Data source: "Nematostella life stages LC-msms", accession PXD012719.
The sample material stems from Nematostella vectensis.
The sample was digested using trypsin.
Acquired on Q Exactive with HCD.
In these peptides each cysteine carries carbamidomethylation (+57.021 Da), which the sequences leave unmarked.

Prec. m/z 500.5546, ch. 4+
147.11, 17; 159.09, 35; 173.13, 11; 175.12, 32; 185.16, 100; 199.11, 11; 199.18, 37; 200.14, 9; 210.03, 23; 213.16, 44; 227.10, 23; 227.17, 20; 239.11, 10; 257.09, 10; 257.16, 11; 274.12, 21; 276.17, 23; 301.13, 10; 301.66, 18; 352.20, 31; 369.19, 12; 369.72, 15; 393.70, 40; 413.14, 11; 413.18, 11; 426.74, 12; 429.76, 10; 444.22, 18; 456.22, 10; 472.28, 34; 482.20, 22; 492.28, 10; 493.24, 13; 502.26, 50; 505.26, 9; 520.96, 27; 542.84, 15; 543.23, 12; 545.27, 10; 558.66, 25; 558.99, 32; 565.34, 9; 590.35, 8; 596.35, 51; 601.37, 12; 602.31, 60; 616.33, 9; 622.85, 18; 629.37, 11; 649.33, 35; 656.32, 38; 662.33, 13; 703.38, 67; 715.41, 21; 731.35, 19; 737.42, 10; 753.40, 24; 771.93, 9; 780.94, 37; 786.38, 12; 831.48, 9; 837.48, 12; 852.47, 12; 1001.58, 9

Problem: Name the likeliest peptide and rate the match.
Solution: LVLLSTKN[+0.9840]KVAKPLMNTK
Confidence: 98%

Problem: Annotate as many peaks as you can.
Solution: 147.11 [y(1)], 185.16 [a(2)], 213.16 [b(2)], 352.20 [y(6)^2+], 456.22 [PLMN internal], 472.28 [y(17)^4+], 492.28 [y(9)-H2O^2+], 493.24 [y(4)], 520.96 [y(14)^3+], 558.66 [y(15)^3+], 558.99 [y(15)^3+ 13C], 565.34 [y(10)^2+], 596.35 [y(16)^3+], 622.85 [y(11)^2+], 629.37 [y(17)^3+], 703.38 [y(6)], 737.42 [y(13)^2+], 771.93 [y(14)-H2O^2+], 780.94 [y(14)^2+], 831.48 [y(7)], 837.48 [y(15)^2+], 1001.58 [y(9)]